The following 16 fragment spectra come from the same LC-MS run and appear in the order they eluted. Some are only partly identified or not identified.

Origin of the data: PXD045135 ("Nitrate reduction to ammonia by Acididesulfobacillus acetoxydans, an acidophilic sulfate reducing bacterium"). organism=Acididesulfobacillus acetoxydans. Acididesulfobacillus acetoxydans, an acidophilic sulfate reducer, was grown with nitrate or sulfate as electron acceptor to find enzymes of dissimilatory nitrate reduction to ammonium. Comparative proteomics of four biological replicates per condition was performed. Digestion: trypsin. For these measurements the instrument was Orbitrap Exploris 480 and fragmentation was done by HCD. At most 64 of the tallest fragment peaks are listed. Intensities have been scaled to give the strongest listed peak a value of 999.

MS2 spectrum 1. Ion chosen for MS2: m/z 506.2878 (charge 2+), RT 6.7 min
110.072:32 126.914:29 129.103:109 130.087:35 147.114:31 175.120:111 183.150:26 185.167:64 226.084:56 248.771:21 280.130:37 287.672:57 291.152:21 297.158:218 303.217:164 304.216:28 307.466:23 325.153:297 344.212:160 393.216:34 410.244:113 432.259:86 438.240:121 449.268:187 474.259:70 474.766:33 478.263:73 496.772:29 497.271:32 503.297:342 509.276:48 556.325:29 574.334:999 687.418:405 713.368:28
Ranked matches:
1) (-18.01)-ENVIAAEKR - 75%
Labelled peaks:
175.120 → y_1
303.217 → y_2
432.259 → y_3
503.297 → y_4
574.334 → y_5
287.672 → y_5 2+
687.418 → y_6
344.212 → y_6 2+
226.084 → b_2
325.153 → b_3
438.240 → b_4
509.276 → b_5
556.325 → y_5-H2O
297.158 → a_3
410.244 → a_4

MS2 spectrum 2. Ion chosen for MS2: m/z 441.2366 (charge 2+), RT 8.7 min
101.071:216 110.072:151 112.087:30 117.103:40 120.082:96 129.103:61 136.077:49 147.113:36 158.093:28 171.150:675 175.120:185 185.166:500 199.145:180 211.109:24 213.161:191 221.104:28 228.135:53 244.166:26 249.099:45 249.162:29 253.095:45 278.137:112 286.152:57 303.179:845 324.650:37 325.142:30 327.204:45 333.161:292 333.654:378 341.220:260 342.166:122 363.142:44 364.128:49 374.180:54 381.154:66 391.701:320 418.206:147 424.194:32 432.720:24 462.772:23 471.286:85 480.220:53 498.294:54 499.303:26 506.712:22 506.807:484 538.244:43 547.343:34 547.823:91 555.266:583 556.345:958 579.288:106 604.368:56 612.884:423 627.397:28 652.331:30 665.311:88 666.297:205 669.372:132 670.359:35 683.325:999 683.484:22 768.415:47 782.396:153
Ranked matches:
1) VVQHDQR - 99%
Mods: none
Elemental formula: C36H60N14O12
Monoisotopic mass: 880.4515 Da
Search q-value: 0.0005
Taxon: Acididesulfobacillus acetoxydans
Labelled peaks:
175.120 → y_1
303.179 → y_2
418.206 → y_3
555.266 → y_4
278.137 → y_4 2+
683.325 → y_5
342.166 → y_5 2+
782.396 → y_6
391.701 → y_6 2+
199.145 → b_2
327.204 → b_3
579.288 → b_5
158.093 → y_1-NH3
286.152 → y_2-NH3
538.244 → y_4-NH3
665.311 → y_5-H2O
666.297 → y_5-NH3
333.161 → y_5-H2O 2+
333.654 → y_5-NH3 2+
171.150 → a_2
432.720 → p-NH3 2+
228.135 → internal VQ
253.095 → internal HD
381.154 → internal QHD
480.220 → internal VQHD
101.071 → imm(Q)
110.072 → imm(H)
112.087 → imm(R-NH3)

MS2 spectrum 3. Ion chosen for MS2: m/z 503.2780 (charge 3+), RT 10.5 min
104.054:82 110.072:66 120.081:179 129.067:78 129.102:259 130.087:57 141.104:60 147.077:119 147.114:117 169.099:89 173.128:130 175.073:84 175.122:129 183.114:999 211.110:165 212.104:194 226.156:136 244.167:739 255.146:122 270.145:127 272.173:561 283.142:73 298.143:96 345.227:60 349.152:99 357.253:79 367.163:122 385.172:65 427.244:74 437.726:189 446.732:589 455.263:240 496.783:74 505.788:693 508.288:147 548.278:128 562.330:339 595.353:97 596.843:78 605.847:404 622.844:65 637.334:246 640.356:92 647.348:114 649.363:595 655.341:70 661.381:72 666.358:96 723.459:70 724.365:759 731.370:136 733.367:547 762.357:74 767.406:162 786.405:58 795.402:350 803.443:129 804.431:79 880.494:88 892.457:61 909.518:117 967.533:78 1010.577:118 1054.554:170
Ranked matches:
1) (-18.01)-EVSSLTGEKTHLPK - 70%
Labelled peaks:
147.114 → y_1
244.167 → y_2
357.253 → y_3
595.353 → y_5
723.459 → y_6
909.518 → y_8
455.263 → y_8 2+
1010.577 → y_9
505.788 → y_9 2+
562.330 → y_10 2+
605.847 → y_11 2+
649.363 → y_12 2+
211.110 → b_2
298.143 → b_3
385.172 → b_4
129.102 → y_1-H2O
130.087 → y_1-NH3
226.156 → y_2-H2O
496.783 → y_9-H2O 2+
596.843 → y_11-H2O 2+
640.356 → y_12-H2O 2+
367.163 → b_4-H2O
183.114 → a_2
270.145 → a_3
147.077 → internal SS-CO
175.073 → internal SS
110.072 → imm(H)

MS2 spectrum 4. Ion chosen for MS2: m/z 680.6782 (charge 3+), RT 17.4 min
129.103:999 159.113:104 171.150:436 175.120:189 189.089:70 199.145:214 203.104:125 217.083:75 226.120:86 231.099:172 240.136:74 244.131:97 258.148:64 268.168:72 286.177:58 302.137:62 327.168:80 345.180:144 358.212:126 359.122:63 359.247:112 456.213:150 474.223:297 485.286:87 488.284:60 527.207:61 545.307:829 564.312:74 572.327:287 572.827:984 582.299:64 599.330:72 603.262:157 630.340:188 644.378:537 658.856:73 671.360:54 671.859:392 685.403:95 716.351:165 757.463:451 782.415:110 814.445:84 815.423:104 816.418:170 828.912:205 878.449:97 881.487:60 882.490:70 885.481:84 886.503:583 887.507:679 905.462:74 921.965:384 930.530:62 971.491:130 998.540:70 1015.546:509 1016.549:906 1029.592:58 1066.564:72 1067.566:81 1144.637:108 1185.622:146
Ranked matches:
1) TEATLNEDVGQVTVSHPGGK selected as M+1 - 65%
Labelled peaks:
358.212 → y_4
582.299 → y_6
782.415 → y_8
881.487 → y_9
1066.564 → y_11
231.099 → b_2
302.137 → b_3
129.103 → y_1-H2O
244.131 → y_3-NH3
203.104 → a_2
882.490 → y_9 isotope
1067.566 → y_11 isotope

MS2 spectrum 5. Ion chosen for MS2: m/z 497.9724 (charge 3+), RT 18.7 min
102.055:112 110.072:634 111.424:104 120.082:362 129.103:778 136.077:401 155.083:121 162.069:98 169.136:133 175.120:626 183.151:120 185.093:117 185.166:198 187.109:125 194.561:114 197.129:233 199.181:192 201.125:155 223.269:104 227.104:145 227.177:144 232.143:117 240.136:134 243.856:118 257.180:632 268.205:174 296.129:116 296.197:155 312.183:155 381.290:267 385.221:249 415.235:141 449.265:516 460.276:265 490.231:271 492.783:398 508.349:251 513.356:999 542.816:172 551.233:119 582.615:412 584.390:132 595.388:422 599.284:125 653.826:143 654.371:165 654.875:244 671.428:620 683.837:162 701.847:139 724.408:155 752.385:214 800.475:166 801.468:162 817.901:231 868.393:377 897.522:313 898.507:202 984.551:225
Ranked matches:
1) IVT(-18.01)IVSPESAPIKR - 80%
Labelled peaks:
175.120 → y_1
513.356 → y_4
257.180 → y_4 2+
584.390 → y_5
671.428 → y_6
800.475 → y_7
897.522 → y_8
449.265 → y_8 2+
984.551 → y_9
492.783 → y_9 2+
460.276 → y_13 3+
296.197 → b_3
508.349 → b_5
595.388 → b_6
185.166 → a_2
268.205 → a_3
102.055 → imm(E)

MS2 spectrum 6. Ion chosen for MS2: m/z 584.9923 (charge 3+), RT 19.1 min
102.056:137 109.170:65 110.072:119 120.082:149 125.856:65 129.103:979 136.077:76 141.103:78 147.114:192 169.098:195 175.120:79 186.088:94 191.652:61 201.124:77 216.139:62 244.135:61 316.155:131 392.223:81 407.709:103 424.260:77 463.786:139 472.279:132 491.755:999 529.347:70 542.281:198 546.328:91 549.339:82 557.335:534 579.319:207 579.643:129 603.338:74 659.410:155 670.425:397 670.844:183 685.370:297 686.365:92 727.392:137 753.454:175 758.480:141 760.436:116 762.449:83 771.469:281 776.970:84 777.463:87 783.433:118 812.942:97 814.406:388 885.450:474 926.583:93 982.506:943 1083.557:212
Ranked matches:
1) KSDLILTPAEVERD(-18.01)GK - 45%
2) KSDLILTPAEVE(-18.01)RDGK - 40%
Positional isomers that this scan does not fully resolve.
Taxon: Acididesulfobacillus acetoxydans
Labelled peaks for the first candidate:
147.114 → y_1
685.370 → y_6
814.406 → y_7
407.709 → y_7 2+
885.450 → y_8
982.506 → y_9
491.755 → y_9 2+
1083.557 → y_10
542.281 → y_10 2+
812.942 → y_15 2+
216.139 → b_2
557.335 → b_5
670.425 → b_6
771.469 → b_7
129.103 → y_1-H2O
753.454 → b_7-H2O
579.319 → p-NH3 3+
141.103 → internal PA-CO
169.098 → internal PA
316.155 → internal SDL
102.056 → imm(E)

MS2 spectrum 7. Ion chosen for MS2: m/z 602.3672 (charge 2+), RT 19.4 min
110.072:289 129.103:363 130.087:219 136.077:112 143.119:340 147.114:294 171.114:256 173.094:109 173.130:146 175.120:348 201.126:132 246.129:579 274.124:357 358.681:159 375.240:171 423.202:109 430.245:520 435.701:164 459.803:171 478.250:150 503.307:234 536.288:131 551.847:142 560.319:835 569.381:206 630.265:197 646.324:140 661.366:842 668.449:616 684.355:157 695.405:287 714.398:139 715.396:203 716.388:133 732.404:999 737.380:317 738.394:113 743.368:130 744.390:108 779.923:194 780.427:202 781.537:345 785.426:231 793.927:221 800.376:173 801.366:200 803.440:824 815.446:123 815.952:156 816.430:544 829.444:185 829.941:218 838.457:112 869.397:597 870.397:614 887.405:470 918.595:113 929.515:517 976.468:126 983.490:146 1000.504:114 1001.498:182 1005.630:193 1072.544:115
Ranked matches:
1) TPSHIVAIRPL - 90%
Mods: none
Elemental formula: C55H94N16O14
Monoisotopic mass: 1202.7135 Da
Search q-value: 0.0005
Taxon: Acididesulfobacillus acetoxydans
Labelled peaks:
569.381 → y_5
668.449 → y_6
781.537 → y_7
918.595 → y_8
459.803 → y_8 2+
1005.630 → y_9
551.847 → y_10 2+
423.202 → b_4
536.288 → b_5
171.114 → a_2
110.072 → imm(H)

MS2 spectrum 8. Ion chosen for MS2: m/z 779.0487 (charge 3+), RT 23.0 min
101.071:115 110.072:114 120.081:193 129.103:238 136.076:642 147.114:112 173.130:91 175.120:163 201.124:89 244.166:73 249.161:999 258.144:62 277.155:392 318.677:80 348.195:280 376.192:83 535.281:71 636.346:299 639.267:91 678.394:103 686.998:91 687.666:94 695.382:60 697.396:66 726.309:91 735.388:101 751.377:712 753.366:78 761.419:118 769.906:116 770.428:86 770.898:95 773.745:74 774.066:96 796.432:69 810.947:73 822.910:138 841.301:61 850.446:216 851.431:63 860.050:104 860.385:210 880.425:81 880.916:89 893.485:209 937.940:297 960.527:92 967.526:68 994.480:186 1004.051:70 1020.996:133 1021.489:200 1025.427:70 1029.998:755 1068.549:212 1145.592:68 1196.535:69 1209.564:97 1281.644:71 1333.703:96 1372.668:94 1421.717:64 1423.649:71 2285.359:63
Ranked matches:
1) YIAIDDSHSSGPELVN(+0.98)GEKFR - 90%
Mods: deamidation on N16
Elemental formula: C102H155N27O36
Monoisotopic mass: 2334.1128 Da
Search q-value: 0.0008
Taxon: Acididesulfobacillus acetoxydans
Labelled peaks:
175.120 → y_1
636.346 → y_5
318.677 → y_5 2+
751.377 → y_6
376.192 → y_6 2+
850.446 → y_7
1333.703 → y_12
822.910 → y_15 2+
880.425 → y_16 2+
937.940 → y_17 2+
994.480 → y_18 2+
1029.998 → y_19 2+
686.998 → y_19 3+
277.155 → b_2
348.195 → b_3
1020.996 → y_19-H2O 2+
1021.489 → y_19-NH3 2+
249.161 → a_2
258.144 → internal EK
110.072 → imm(H)
120.081 → imm(F)
136.076 → imm(Y)

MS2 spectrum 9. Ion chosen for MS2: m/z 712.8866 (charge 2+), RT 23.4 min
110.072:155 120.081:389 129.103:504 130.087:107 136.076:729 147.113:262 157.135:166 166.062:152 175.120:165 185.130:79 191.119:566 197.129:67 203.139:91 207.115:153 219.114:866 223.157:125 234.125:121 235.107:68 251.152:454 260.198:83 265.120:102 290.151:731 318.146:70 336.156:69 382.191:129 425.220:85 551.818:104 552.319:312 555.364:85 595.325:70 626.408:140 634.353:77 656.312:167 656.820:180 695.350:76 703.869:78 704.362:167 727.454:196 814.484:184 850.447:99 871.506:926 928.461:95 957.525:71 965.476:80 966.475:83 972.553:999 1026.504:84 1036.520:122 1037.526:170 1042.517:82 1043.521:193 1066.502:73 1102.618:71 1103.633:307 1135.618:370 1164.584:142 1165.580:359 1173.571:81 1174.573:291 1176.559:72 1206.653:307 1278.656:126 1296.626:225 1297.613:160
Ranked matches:
1) AFAYTGSTARPVLA - 99%
Mods: none
Elemental formula: C65H101N17O19
Monoisotopic mass: 1423.7460 Da
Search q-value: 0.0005
Taxon: Acididesulfobacillus acetoxydans
Labelled peaks:
203.139 → y_2
555.364 → y_5
626.408 → y_6
727.454 → y_7
814.484 → y_8
871.506 → y_9
972.553 → y_10
1135.618 → y_11
1206.653 → y_12
219.114 → b_2
290.151 → b_3
1026.504 → b_10
185.130 → y_2-H2O
191.119 → a_2
197.129 → internal PV
207.115 → internal AY-CO
235.107 → internal AY
265.120 → internal YT
318.146 → internal AYT-H2O
336.156 → internal AYT
120.081 → imm(F)
136.076 → imm(Y)

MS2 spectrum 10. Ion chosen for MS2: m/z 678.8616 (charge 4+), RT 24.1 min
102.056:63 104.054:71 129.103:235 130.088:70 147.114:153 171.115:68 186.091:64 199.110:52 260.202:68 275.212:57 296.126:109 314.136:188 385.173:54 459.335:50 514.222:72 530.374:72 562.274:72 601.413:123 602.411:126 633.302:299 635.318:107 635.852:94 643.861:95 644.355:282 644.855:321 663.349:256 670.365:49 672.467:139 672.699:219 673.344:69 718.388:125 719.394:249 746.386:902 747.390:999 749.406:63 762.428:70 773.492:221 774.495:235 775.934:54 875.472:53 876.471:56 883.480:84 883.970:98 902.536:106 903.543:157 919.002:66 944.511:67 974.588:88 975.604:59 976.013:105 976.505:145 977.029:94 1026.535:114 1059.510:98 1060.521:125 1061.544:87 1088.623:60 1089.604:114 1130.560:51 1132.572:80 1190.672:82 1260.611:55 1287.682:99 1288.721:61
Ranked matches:
1) GIFHKDKLPNGQTLTDANVGQW(+31.99)IK - 40%
Labelled peaks:
147.114 → y_1
260.202 → y_2
663.349 → y_5
762.428 → y_6
876.471 → y_7
171.115 → b_2
883.480 → b_16 2+
919.002 → b_17 2+
976.013 → b_18 2+
129.103 → y_1-H2O
130.088 → y_1-NH3

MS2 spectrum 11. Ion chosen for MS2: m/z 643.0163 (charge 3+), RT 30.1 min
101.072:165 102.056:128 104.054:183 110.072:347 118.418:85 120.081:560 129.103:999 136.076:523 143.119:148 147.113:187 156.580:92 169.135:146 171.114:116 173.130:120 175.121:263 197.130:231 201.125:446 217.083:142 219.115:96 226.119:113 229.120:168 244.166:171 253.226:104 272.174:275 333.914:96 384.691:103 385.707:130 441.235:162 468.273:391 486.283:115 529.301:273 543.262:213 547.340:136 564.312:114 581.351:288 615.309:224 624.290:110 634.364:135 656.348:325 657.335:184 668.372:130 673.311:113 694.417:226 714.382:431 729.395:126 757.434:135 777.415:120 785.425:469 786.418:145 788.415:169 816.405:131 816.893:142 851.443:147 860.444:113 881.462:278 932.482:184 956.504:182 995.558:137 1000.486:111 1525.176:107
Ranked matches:
1) YEHIIPQLFAVEQNPK selected as M+1 - 99%
Mods: none
Elemental formula: C90H136N22O25
Monoisotopic mass: 1925.0047 Da
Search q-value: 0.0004
Taxon: Acididesulfobacillus acetoxydans
Labelled peaks:
147.113 → y_1
244.166 → y_2
615.309 → y_5
714.382 → y_6
785.425 → y_7
932.482 → y_8
543.262 → b_4
656.348 → b_5
881.462 → b_7
441.235 → b_7 2+
129.103 → y_1-H2O
384.691 → y_7-NH3 2+
101.072 → imm(Q)
102.056 → imm(E)
110.072 → imm(H)
120.081 → imm(F)
136.076 → imm(Y)

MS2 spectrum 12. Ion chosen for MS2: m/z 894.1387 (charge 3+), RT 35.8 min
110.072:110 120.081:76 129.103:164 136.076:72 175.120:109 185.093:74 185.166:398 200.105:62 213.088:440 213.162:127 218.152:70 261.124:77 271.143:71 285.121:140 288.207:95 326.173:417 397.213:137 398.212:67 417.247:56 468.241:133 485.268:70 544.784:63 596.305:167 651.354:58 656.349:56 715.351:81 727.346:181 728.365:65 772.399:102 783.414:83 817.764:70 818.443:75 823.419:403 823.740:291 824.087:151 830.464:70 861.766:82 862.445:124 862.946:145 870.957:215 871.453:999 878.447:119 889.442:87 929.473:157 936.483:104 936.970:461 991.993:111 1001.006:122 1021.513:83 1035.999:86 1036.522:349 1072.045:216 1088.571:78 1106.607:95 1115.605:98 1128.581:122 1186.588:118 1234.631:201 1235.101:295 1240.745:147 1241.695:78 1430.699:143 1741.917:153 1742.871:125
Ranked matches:
1) VIPDLAAQMPTISNN(+0.98)GKTYTFELR - 75%
2) VIPDLAAQMPTISN(+0.98)NGKTYTFELR - 15%
Positional isomers that this scan does not fully resolve.
Taxon: Acididesulfobacillus acetoxydans
Labelled peaks for the first candidate:
175.120 → y_1
288.207 → y_2
417.247 → y_3
929.473 → y_7
1430.699 → y_12
772.399 → y_13 2+
1741.917 → y_15
871.453 → y_15 2+
936.970 → y_16 2+
1001.006 → y_17 2+
1036.522 → y_18 2+
1072.045 → y_19 2+
1128.581 → y_20 2+
1234.631 → y_22 2+
823.419 → y_22 3+
213.162 → b_2
862.445 → y_15-H2O 2+
862.946 → y_15-NH3 2+
991.993 → y_17-H2O 2+
185.166 → a_2
185.093 → internal PD-CO
200.105 → internal AQ
213.088 → internal PD
271.143 → internal AAQ
326.173 → internal IPD
397.213 → internal PDLA
120.081 → imm(F)
136.076 → imm(Y)

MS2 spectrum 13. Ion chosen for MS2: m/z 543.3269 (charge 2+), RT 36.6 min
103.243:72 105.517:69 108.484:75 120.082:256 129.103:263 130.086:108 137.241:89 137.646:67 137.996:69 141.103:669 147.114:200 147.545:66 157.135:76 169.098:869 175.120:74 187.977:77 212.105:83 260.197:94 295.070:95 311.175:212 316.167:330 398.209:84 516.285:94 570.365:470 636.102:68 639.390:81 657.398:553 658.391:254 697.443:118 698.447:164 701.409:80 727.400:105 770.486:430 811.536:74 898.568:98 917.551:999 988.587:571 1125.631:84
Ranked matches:
1) PAFLSPNVLK - 99%
Mods: none
Elemental formula: C52H84N12O13
Monoisotopic mass: 1084.6281 Da
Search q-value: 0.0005
Taxon: Acididesulfobacillus acetoxydans
Labelled peaks:
147.114 → y_1
260.197 → y_2
570.365 → y_5
657.398 → y_6
770.486 → y_7
917.551 → y_8
988.587 → y_9
169.098 → b_2
316.167 → b_3
516.285 → b_5
129.103 → y_1-H2O
130.086 → y_1-NH3
639.390 → y_6-H2O
141.103 → a_2
212.105 → internal PN
311.175 → internal PNV
398.209 → internal SPNV
120.082 → imm(F)

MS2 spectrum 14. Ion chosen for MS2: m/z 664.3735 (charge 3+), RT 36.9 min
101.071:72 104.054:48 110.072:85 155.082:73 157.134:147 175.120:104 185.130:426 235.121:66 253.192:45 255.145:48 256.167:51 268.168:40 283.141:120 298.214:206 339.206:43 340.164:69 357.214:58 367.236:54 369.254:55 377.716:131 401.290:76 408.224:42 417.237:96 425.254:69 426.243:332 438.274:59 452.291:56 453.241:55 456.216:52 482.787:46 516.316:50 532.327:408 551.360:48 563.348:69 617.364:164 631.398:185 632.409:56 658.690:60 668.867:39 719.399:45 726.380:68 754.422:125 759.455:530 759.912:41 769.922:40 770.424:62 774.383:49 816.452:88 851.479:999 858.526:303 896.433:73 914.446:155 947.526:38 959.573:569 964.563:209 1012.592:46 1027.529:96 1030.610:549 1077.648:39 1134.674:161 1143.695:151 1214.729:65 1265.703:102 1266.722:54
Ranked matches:
1) PGQGLTTAMGILPHTDLIR - 90%
Mods: none
Elemental formula: C87H147N25O26S
Monoisotopic mass: 1990.0670 Da
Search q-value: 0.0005
Taxon: Acididesulfobacillus acetoxydans
Labelled peaks:
175.120 → y_1
401.290 → y_3
516.316 → y_4
617.364 → y_5
754.422 → y_6
377.716 → y_6 2+
851.479 → y_7
426.243 → y_7 2+
964.563 → y_8
482.787 → y_8 2+
1077.648 → y_9
1134.674 → y_10
1265.703 → y_11
719.399 → y_13 2+
769.922 → y_14 2+
947.526 → y_18 2+
155.082 → b_2
283.141 → b_3
340.164 → b_4
726.380 → b_8
914.446 → b_10
1027.529 → b_11
417.237 → y_7-H2O 2+
896.433 → b_10-H2O
255.145 → a_3
658.690 → p-NH3 3+
235.121 → internal PH
101.071 → imm(Q)
104.054 → imm(M)
110.072 → imm(H)
770.424 → y_14 2+ isotope

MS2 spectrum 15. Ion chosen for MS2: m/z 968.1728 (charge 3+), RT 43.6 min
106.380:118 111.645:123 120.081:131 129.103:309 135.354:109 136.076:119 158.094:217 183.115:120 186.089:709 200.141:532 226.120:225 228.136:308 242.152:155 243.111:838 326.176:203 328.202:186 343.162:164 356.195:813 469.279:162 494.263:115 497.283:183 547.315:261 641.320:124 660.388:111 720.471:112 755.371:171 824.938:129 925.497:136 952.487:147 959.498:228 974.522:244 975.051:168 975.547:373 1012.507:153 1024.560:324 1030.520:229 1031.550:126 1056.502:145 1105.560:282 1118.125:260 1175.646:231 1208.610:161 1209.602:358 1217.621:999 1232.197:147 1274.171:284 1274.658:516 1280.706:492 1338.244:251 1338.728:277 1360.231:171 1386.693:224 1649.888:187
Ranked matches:
1) NAGILPQSVLDDFKW(+15.99)EVANELGLTEK - 35%
Labelled peaks:
547.315 → y_5
660.388 → y_6
974.522 → y_9
1217.621 → y_21 2+
1274.171 → y_22 2+
186.089 → b_2
243.111 → b_3
356.195 → b_4
469.279 → b_5
129.103 → y_1-H2O
1386.693 → y_12-H2O
1208.610 → y_21-H2O 2+
158.094 → a_2
328.202 → a_4
242.152 → internal AGI
120.081 → imm(F)

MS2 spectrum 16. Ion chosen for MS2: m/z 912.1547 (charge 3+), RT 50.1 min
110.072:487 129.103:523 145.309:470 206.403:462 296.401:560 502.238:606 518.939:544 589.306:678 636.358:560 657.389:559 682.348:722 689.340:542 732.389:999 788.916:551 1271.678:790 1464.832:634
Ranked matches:
1) HGAGEDRIDLIWVPGAFEIPLTAQK selected as M+1 - 60%
Labelled peaks:
657.389 → y_6
636.358 → y_12 2+
589.306 → b_11 2+
682.348 → b_12 2+
129.103 → y_1-H2O
110.072 → imm(H)